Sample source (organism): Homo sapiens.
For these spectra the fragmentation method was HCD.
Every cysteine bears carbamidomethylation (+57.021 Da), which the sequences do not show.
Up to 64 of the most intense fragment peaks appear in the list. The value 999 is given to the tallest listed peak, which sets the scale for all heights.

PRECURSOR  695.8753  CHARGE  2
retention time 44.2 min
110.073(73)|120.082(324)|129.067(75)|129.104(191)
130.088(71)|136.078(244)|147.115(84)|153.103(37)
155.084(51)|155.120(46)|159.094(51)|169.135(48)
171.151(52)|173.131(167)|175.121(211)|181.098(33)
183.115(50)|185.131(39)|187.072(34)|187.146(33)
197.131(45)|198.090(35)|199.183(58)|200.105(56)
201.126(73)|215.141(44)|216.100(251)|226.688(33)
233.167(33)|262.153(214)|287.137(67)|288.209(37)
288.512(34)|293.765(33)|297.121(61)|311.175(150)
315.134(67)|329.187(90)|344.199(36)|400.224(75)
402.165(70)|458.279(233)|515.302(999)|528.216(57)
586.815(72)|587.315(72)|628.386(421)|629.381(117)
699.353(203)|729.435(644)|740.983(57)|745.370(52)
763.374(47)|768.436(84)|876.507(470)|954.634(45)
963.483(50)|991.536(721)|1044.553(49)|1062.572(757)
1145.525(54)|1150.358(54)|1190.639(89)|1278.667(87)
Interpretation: LSQAN(deam)FTLGPVSR
Confidence: 0.99
Other possibilities: n/a
Elemental formula: C61H99N17O20 | Calculated mass: 1389.7252 Da | Precursor mass error: +7.8 ppm | Explained intensity: 77% | Bond coverage: 10 of 12 | Observed mass: 1389.736 Da | Order not fixed by the main ion series: L1-S2, P10-V11
Annotation:
y5	515.302
y10	1062.572
y9	991.536
y7	729.435
y8	876.507
y6	628.386
immonium F	120.082
internal SQ	216.100
y4	458.279
y2	262.153
y1	175.121
a2	173.131
b3-H2O	311.175
b3	329.187
y11	1190.639
b4	400.224
b2	201.126
y11-H2O 2+ 13C	587.315
y11-H2O 2+	586.815
internal SQAN(deam)	402.165
internal QAN(deam)	315.134
internal SQA	287.137
internal QA	200.105
b7-H2O	745.370
internal GP	155.084
b2-H2O	183.115
y10-H2O	1044.553
internal PV-CO	169.135
b7	763.374
internal PV	197.131
internal TL	215.141
y3-NH3	344.199
internal SQ-H2O	198.090
internal AN(deam)	187.072
internal TL-CO	187.146